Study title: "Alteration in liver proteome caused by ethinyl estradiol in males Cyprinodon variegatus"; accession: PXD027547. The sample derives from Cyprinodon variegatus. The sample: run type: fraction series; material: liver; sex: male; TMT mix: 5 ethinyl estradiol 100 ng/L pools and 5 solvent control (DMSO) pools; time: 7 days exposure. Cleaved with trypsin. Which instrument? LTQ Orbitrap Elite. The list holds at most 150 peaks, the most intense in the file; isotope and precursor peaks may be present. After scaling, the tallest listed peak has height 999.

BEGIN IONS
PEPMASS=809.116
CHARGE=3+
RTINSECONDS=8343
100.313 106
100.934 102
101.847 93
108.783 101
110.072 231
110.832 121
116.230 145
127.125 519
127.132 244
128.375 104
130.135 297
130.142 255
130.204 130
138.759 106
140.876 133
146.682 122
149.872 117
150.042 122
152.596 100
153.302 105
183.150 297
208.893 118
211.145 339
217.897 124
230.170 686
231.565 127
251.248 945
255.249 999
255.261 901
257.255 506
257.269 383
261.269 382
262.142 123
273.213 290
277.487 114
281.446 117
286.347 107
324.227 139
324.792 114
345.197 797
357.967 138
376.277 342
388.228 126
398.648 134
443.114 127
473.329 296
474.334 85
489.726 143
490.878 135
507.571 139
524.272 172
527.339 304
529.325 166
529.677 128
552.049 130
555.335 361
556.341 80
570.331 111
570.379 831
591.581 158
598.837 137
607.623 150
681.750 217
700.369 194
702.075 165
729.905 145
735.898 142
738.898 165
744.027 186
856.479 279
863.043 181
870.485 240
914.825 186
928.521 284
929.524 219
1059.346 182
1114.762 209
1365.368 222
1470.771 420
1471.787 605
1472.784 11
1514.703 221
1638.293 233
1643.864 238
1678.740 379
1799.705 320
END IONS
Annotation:
376.28	y1
473.33	y2
570.38	y3
1470.77	y11
735.90	y11 2+
345.20	b1
555.34	b3
856.48	b6
527.34	a3
230.17	whole tag
127.13	tag reporter
127.13	tag reporter
130.14	tag reporter
130.14	tag reporter
474.33	y2 iso1
556.34	b3 iso1
1471.79	y11 iso1
1472.78	y11 iso2
Peptide call: (tmt)-DPLLMGVPSSDNPFRPPK(tmt)
Estimated confidence: 0.90
Calculated monoisotopic mass: 2424.3241 Da
Explained intensity: 31%
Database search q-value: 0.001
Protein: Guanine nucleotide-binding protein subunit gamma (A0A3Q2GI43)
Organism: Cyprinodon variegatus
Observed mass: 2424.326 Da